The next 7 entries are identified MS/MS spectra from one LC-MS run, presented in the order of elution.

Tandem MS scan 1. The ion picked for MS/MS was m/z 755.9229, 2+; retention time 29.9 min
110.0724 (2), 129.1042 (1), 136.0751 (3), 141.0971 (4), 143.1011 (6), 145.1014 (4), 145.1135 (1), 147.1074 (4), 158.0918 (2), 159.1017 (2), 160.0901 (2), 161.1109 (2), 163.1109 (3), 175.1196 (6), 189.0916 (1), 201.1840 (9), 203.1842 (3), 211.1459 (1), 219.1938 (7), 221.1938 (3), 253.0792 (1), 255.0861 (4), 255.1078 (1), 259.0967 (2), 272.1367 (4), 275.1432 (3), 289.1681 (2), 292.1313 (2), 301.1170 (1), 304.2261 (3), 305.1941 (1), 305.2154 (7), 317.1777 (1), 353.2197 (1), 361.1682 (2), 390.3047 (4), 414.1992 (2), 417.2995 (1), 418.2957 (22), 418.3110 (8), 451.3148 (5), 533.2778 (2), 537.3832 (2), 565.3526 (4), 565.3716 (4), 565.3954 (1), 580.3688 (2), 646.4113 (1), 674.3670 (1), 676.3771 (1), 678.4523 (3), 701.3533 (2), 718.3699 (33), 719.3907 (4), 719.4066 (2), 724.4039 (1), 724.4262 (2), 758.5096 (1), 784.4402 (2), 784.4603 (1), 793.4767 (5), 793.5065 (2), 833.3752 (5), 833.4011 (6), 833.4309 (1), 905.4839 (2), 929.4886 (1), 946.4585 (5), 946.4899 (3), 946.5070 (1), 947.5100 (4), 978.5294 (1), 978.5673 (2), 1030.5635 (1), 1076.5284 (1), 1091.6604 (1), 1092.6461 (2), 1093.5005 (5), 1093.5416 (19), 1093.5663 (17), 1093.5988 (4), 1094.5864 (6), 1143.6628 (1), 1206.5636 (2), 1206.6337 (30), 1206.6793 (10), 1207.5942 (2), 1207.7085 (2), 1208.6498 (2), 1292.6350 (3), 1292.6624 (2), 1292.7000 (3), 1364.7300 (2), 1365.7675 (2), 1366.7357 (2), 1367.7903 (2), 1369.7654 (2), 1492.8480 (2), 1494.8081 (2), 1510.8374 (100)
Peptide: (itraq8)-IFIDGQLMNR
P(correct): 99%
Monoisotopic mass: 1509.8280 Da
Assigned peaks:
ion	m/z
y1	175.1196
y4	533.2778
y6	718.3699
y7	833.4011
y8	946.4899
y9	1093.5416
b1	418.2957
b2	565.3716
b3	678.4523
b4	793.4767
b6	978.5673
b7	1091.6604
y1-NH3	158.0918
y2-NH3	272.1367
y6-NH3	701.3533
y9-NH3	1076.5284
a1	390.3047
prec	1510.8374
internal-DGQ	301.1170
internal-IDGQ	414.1992
whole tag	305.2154

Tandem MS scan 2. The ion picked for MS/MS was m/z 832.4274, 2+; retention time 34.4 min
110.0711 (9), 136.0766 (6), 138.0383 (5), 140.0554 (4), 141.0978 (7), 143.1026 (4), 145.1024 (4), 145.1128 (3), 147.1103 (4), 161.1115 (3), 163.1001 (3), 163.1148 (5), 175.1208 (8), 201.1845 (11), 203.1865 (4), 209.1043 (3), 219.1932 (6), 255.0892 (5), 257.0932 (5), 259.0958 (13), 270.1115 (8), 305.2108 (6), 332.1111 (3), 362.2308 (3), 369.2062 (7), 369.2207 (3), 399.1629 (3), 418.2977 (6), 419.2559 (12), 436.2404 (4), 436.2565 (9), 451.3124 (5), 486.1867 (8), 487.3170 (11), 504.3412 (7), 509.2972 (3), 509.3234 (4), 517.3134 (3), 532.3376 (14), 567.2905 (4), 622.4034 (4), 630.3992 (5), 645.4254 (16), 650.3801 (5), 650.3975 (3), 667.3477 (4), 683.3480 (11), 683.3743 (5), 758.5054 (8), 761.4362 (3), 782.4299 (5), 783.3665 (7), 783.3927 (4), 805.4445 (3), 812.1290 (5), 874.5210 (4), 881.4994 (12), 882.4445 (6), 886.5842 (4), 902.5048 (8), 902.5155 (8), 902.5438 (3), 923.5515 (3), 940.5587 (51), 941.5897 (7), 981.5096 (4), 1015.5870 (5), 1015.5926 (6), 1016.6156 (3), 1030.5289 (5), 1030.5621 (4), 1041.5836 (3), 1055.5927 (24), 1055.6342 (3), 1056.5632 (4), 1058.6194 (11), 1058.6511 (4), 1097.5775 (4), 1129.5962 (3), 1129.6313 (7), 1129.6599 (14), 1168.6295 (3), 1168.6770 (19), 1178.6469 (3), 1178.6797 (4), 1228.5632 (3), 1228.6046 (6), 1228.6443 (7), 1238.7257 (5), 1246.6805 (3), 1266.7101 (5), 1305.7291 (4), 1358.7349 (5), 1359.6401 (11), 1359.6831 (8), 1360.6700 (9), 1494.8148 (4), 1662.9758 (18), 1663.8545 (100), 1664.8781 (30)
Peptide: (itraq8)-MMTDVVPYTFR
P(correct): 90%
Monoisotopic mass: 1662.8416 Da
Assigned peaks:
ion	m/z
y1	175.1208
y5	683.3480
y6	782.4299
y7	881.4994
y9	1097.5775
y10	1228.6046
b1	436.2565
b2	567.2905
b4	783.3665
b5	882.4445
b6	981.5096
prec	1663.8545
immonium Y	136.0766

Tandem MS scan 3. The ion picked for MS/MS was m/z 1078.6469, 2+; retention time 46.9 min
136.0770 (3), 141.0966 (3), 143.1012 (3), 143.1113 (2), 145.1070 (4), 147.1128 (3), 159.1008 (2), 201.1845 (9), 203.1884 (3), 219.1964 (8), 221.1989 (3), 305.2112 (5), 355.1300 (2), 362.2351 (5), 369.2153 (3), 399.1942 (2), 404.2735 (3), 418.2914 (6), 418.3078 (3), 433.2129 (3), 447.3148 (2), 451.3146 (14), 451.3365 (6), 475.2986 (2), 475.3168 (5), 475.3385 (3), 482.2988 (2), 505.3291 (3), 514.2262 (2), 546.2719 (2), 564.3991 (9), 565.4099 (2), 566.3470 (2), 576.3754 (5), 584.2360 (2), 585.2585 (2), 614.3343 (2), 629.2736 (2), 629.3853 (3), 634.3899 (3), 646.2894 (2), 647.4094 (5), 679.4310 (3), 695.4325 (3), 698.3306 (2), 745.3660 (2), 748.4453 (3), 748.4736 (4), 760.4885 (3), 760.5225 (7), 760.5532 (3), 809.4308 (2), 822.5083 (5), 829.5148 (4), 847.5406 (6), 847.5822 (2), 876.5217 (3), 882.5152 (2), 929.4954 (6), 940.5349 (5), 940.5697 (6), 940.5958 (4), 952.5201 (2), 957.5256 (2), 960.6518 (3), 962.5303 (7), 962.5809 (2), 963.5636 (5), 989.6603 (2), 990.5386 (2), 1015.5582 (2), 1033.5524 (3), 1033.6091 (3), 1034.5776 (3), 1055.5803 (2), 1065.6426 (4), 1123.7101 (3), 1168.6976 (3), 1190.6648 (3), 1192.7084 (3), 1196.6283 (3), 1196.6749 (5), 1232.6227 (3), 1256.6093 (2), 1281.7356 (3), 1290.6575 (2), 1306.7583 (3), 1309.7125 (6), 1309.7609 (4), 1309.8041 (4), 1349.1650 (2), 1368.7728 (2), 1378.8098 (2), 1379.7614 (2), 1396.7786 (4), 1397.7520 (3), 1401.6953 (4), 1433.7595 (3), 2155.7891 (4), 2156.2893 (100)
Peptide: (itraq8)-GLTATVDAYLSPVIK(itraq8)
P(correct): 99%
Monoisotopic mass: 2155.2714 Da
Assigned peaks:
ion	m/z
y1	451.3146
y2	564.3991
y4	760.5225
y5	847.5406
y6	960.6518
y7	1123.7101
y9	1309.7609
b1	362.2351
b2	475.3168
b3	576.3754
b4	647.4094
b5	748.4453
b7	962.5303
b9	1196.6283
b10	1309.7125
b11	1396.7786
b4-H2O	629.3853
b6-H2O	829.5148
b8-H2O	1015.5582
a2	447.3148
a10	1281.7356
immonium Y	136.0770
whole tag	305.2112

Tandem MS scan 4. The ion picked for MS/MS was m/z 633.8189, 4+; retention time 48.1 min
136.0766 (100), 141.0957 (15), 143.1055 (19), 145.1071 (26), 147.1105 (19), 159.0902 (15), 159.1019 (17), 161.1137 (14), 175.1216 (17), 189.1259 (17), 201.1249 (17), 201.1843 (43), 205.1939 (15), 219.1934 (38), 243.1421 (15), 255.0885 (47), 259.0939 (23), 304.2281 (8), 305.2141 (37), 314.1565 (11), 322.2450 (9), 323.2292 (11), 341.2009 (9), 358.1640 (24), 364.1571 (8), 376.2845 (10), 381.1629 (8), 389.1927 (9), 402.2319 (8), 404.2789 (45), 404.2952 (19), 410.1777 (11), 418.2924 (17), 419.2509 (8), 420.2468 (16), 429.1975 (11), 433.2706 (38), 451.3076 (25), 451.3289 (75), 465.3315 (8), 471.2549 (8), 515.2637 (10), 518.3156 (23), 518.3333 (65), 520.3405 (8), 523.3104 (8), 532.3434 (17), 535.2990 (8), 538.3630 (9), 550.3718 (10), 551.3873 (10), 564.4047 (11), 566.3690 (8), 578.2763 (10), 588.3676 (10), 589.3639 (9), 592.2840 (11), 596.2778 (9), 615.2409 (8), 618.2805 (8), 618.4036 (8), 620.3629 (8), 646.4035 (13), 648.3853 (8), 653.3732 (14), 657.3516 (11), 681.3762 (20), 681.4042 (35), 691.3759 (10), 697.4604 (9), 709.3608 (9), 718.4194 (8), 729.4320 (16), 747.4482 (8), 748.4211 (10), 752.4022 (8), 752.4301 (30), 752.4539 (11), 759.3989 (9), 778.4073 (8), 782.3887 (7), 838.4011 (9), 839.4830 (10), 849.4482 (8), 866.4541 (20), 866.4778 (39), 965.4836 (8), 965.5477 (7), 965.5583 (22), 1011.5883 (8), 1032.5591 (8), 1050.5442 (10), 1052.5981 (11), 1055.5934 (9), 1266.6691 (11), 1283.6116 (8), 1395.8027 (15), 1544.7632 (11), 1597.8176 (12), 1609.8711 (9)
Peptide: (itraq8)-VNYANVSTNNYALDEIEEVA
P(correct): 90%
Monoisotopic mass: 2531.2334 Da
Assigned peaks:
ion	m/z
y2	189.1259
b1	404.2789
b2	518.3156
b3	681.3762
b4	752.4301
b5	866.4778
b6	965.5477
b11	1544.7632
y4-H2O	429.1975
b5-NH3	849.4482
b12-H2O	1597.8176
a1	376.2845
internal-LDE	358.1640
immonium Y	136.0766
whole tag	305.2141

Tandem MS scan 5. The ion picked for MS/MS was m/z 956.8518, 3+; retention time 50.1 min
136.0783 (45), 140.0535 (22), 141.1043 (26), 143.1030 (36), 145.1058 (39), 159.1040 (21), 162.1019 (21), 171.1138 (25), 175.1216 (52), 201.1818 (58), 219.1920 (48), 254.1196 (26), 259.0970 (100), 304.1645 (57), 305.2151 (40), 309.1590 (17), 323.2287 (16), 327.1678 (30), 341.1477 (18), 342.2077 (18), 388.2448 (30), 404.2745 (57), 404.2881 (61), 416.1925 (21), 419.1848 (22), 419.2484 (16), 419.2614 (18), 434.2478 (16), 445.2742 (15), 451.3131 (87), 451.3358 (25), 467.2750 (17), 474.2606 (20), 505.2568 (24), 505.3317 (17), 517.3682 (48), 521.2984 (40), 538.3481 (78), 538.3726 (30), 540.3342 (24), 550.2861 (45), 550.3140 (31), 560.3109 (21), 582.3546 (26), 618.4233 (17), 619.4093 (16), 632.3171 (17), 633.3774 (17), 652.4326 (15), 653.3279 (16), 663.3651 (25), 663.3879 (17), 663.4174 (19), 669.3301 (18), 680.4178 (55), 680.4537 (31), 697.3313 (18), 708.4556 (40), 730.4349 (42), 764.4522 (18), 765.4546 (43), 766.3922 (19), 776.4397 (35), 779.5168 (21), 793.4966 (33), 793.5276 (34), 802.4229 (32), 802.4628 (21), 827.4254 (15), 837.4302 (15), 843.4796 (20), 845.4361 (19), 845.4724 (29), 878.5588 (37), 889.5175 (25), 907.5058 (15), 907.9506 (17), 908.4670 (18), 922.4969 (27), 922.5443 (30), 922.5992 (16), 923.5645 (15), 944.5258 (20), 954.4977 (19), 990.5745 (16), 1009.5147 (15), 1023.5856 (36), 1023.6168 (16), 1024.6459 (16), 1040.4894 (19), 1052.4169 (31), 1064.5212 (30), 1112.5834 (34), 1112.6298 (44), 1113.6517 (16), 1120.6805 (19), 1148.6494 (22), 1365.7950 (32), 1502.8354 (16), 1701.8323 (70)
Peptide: (itraq8)-VLYLETPSSAPTQLFDGYMK(itraq8)
P(correct): 90%
Monoisotopic mass: 2867.5240 Da
Assigned peaks:
ion	m/z
y1	451.3131
y2	582.3546
y4	802.4229
y6	1064.5212
y8^2+	653.3279
b1	404.2745
b2	517.3682
b3	680.4178
b4	793.5276
b5	922.5443
b6	1023.6168
a3	652.4326
immonium Y	136.0783

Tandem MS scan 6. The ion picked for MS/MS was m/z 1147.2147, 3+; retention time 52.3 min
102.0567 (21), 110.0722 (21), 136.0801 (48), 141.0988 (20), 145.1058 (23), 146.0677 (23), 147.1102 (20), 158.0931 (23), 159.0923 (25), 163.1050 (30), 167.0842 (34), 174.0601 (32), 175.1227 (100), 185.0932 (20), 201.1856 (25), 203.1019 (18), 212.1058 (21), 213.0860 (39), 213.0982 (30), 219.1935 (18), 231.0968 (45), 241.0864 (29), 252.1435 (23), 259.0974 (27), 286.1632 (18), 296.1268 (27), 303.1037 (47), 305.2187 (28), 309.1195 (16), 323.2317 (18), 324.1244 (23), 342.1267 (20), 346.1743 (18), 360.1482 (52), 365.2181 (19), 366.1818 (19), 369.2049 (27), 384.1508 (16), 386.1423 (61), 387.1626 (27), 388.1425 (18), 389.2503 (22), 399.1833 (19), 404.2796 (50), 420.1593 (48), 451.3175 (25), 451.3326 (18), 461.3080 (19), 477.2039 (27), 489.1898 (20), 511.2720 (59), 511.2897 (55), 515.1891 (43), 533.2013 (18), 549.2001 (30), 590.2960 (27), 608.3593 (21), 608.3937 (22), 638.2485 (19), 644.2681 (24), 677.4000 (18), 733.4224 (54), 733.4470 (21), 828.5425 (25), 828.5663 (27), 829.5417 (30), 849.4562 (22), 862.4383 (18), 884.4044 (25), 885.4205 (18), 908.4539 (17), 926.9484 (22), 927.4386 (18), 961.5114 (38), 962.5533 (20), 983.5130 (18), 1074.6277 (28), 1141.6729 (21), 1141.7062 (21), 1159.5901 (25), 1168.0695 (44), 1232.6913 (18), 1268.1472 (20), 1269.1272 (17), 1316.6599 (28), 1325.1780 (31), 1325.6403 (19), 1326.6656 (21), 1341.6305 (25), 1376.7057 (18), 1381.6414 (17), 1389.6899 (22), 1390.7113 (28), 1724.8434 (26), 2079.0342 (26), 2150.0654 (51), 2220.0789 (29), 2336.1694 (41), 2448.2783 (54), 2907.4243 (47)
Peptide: (ac)-METEEENSLNAALIEAILREQEEEDQAHR
P(correct): 90%
Monoisotopic mass: 3438.5845 Da
Assigned peaks:
ion	m/z
y1	175.1227
y4	511.2720
y7	884.4044
y14^2+	862.4383
y15^2+	926.9484
y17	2079.0342
y18	2150.0654
y20^2+	1168.0695
y21	2448.2783
y22^2+	1268.1472
y23^2+	1325.1780
y24^2+	1389.6899
y25	2907.4243
b1	174.0601
b2	303.1037
b4	533.2013
y1-NH3	158.0931
y3-NH3	366.1818
y20-NH3^2+	1159.5901
y23-NH3^2+	1316.6599
b3-H2O	386.1423
b4-H2O	515.1891
immonium E	102.0567
immonium H	110.0722

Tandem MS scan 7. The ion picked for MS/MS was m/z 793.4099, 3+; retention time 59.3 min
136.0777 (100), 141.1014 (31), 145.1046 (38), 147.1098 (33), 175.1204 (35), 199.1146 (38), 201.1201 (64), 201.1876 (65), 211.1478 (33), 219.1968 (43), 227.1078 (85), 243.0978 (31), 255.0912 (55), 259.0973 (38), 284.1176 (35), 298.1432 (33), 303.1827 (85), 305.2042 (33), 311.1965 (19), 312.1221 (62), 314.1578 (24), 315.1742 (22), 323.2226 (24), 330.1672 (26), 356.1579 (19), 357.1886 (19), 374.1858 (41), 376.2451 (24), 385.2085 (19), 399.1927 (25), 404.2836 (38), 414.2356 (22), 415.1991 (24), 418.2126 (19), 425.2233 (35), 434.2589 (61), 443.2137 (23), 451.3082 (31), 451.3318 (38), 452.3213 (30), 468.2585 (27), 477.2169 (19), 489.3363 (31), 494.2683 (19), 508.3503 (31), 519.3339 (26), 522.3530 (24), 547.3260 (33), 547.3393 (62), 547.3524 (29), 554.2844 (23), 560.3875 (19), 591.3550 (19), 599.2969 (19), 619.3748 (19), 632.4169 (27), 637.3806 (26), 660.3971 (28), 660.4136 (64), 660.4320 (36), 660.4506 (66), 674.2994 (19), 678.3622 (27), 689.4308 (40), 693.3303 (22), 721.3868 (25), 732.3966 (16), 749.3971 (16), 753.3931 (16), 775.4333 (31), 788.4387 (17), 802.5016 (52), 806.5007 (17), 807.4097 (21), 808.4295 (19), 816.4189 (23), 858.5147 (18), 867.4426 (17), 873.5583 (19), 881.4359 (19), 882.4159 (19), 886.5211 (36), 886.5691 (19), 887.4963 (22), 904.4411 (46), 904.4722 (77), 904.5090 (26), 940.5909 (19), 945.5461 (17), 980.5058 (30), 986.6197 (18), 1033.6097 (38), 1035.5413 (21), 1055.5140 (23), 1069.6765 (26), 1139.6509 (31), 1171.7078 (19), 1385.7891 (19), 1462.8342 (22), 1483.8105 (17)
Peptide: (itraq8)-ELIPEFFYMPEFLENR
P(correct): 90%
Monoisotopic mass: 2377.1971 Da
Assigned peaks:
ion	m/z
y1	175.1204
y3	418.2126
y5	678.3622
y6	807.4097
y7	904.4411
b1	434.2589
b2	547.3393
b3	660.4320
b5	886.5211
b6	1033.6097
a3	632.4169
immonium Y	136.0777

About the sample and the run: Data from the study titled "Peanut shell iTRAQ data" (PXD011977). Biological source: Arachis hypogaea. Conditions of this sample: run type: fraction series; material: shell; extract: high-pH reversed-phase peptide fraction; itraq channels: mixed treatment conditions. Proteins were proteolysed with trypsin. The spectra were recorded on TripleTOF 5600.